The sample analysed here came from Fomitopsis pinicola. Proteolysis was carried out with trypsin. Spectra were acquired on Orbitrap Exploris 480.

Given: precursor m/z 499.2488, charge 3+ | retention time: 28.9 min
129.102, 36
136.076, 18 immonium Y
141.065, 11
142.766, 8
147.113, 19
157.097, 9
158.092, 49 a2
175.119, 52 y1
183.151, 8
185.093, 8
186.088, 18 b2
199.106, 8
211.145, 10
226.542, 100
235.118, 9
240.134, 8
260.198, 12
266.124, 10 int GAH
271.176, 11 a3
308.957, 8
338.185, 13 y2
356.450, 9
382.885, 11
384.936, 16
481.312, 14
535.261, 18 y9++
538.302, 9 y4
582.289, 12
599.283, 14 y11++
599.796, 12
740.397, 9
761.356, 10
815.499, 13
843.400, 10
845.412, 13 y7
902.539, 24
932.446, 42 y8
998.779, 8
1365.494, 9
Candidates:
1. NAIGAHSGSYSIYR, 50%
2. NALGAHSGSYSIYR, 50%
Leucine and isoleucine cannot be told apart here.
Observed mass: 1494.725 Da